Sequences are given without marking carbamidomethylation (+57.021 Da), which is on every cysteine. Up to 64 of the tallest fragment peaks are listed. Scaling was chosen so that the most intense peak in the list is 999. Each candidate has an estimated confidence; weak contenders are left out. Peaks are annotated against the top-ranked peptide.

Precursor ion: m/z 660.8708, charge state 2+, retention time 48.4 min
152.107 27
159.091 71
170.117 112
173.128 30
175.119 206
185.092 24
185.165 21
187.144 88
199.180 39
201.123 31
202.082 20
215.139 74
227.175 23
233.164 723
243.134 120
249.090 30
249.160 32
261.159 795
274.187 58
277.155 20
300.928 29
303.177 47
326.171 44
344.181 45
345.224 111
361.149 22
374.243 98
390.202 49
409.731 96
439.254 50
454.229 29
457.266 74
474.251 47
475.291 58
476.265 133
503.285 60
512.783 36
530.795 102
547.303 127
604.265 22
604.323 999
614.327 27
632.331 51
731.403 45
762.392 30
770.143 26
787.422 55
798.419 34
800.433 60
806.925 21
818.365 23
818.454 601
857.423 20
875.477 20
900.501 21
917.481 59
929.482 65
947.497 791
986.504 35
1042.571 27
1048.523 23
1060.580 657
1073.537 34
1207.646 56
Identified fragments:
ion	m/z
y1	175.119
internal-IE-28	215.139
a2	233.164
internal-IE	243.134
b2	261.159
y2	274.187
internal-EK[hydroxyisobutyryl]-18	326.171
internal-EK[hydroxyisobutyryl]	344.181
y3	345.224
b3	374.243
internal-FIE	390.202
y7^2+	409.731
internal-IEK[hydroxyisobutyryl]-18	439.254
internal-IEK[hydroxyisobutyryl]	457.266
y8^2+	474.251
a4	475.291
y4	476.265
b4	503.285
y9^2+	530.795
y5	547.303
y6	604.323
y7	818.454
y8-18	929.482
y8	947.497
y9-18	1042.571
y9	1060.580
y10	1207.646
Peptide: LFIEK[hydroxyisobutyryl]GAMAVR (90%)
Error: -0.1 ppm | Backbone bonds with an ion: 10 of 10 | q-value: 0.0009

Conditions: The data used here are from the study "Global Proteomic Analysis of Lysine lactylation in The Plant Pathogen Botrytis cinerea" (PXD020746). Sample details: organism: Botrytis cinerea; strain: B05.10; material: mycelium; genotype: wild type; medium: YEPD; extract: anti-lactyllysine enriched tryptic peptides. Digestion was done with trypsin. Mass spectrometer Q Exactive HF, fragmentation HCD.